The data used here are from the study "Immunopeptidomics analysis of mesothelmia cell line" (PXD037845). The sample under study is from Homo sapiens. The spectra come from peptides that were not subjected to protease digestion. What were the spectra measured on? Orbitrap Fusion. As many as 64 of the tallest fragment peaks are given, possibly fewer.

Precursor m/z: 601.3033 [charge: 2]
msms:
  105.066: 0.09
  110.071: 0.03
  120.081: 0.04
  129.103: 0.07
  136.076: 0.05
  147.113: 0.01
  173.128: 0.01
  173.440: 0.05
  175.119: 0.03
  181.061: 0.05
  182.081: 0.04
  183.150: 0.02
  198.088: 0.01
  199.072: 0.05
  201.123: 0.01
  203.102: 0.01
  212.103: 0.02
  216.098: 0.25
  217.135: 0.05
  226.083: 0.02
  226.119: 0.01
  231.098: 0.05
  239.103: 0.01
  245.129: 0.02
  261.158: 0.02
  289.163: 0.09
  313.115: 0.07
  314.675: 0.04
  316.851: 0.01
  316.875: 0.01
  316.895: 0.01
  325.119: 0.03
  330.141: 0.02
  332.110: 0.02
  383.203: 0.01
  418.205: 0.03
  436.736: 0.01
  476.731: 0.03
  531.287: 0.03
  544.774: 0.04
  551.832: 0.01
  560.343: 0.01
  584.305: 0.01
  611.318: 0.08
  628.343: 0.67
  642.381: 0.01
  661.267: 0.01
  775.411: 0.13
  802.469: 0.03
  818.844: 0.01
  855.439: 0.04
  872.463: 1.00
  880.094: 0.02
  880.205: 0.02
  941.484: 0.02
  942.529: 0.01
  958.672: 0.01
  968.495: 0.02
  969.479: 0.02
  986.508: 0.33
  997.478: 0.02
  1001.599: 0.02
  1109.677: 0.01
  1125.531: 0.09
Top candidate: SQNPFPIENR (99%)
PTMs: none | Mass error: +2.8 ppm | Intensity explained: 75% | Bonds covered: 8 of 9 | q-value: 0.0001 | Taxon: Homo sapiens | Observed mass: 1200.592 Da
Labelled peaks: 175.119 y1; 289.163 y2; 418.205 y3; 531.287 y4; 628.343 y5; 314.675 y5++; 775.411 y6; 872.463 y7; 436.736 y7++; 986.508 y8; 216.098 b2; 330.141 b3; 611.318 y5-NH3; 855.439 y7-NH3; 968.495 y8-H2O; 969.479 y8-NH3; 198.088 b2-H2O; 199.072 b2-NH3; 313.115 b3-NH3; 212.103 NP internal; 217.135 PF-CO internal; 245.129 PF internal; 584.305 PFPIE internal; 120.081 immonium F